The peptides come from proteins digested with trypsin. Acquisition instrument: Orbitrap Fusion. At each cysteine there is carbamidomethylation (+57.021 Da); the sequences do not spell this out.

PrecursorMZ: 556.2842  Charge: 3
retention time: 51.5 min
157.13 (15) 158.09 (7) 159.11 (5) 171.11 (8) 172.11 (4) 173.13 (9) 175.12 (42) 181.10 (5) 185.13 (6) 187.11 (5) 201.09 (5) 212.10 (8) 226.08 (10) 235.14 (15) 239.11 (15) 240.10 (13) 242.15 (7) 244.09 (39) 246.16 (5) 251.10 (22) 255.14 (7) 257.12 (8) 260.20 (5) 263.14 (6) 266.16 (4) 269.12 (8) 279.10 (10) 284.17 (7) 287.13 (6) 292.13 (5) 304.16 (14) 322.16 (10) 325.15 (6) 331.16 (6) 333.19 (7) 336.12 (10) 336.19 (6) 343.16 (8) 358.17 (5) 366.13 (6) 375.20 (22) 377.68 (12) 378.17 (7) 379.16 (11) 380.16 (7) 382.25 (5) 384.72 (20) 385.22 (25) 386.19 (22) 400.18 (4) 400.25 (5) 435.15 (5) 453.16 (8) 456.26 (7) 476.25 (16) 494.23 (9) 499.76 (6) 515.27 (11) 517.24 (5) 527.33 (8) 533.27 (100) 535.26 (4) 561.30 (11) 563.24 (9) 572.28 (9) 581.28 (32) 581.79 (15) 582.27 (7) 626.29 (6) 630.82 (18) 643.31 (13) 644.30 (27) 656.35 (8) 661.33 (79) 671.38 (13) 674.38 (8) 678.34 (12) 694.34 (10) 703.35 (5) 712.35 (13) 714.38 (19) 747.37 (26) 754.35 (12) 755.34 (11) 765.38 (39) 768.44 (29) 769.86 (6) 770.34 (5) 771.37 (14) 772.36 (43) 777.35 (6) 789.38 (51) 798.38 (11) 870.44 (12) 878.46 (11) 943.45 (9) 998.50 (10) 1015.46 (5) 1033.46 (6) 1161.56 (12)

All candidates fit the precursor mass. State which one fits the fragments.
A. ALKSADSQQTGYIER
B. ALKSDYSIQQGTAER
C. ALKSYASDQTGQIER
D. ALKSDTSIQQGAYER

B

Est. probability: 99%
Peak annotations:
533.27 y5
661.33 y6
789.38 y7
772.36 y7-NH3
175.12 y1
765.38 b7
644.30 y6-NH3
747.37 b7-H2O
386.19 y7-H2O++
251.10 internal YS
375.20 y3
476.25 y4
157.13 a2
304.16 y2
771.37 y7-H2O
643.31 y6-H2O
678.34 b6
878.46 b8
322.16 y6-H2O++
279.10 internal DY
257.12 internal QQ
453.16 internal SDYS
242.15 internal IQ
158.09 y1-NH3
287.13 y2-NH3
366.13 internal SDY
331.16 internal KSD
185.13 b2
358.17 y3-NH3
400.25 b4
382.25 b4-H2O
201.09 internal AE
Likely also present: AGDYVYQVDRDTHK [z=3] - b3 244.09, y2 284.17, y3 385.22, y5 656.35, y7 870.44, y8 998.50, y9 1161.56